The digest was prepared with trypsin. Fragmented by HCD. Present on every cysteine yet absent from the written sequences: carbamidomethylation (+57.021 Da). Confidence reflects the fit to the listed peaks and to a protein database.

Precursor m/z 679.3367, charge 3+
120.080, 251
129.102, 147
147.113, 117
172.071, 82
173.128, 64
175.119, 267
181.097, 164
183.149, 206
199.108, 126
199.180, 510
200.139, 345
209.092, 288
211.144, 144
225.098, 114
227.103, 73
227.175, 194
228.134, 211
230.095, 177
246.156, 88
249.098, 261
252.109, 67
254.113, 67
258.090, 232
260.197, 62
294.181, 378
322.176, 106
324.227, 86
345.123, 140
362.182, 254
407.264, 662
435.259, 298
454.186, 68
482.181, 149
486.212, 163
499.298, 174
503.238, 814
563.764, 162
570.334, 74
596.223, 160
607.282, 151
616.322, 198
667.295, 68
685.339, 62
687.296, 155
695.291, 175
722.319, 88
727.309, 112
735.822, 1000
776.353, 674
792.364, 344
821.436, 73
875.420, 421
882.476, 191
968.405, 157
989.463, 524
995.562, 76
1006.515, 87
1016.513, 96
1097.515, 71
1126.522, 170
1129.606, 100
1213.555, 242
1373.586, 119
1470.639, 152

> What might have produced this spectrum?
EPIILPCSHNVCLPCAR
Confidence: very high, 99%

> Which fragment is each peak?
175.119: y1; 183.149: internal PI-28; 199.108: a2; 199.180: internal II-28; 209.092: b2-18; 211.144: internal PI; 225.098: internal SH; 227.103: b2; 227.175: internal II; 230.095: internal PC-28; 246.156: y2; 252.109: internal HN; 258.090: internal PC; 322.176: b3-18; 324.227: internal PII; 345.123: internal PCS; 435.259: b4-18; 482.181: internal PCSH; 486.212: y4-17; 503.238: y4; 563.764: y9^2; 596.223: internal PCSHN; 607.282: y10^2; 616.322: y5; 687.296: y11^2; 695.291: internal PCSHNV; 727.309: y12-17^2; 735.822: y12^2; 776.353: y6; 792.364: y13^2; 875.420: y7; 989.463: y8; 1126.522: y9; 1213.555: y10; 1373.586: y11; 1470.639: y12

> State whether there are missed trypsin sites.
None.

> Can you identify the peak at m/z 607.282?
That's y10^2 at m/z 607.282, in other words the last 10 residues (SHNVCLPCAR), charge 2+.

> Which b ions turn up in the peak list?
b2.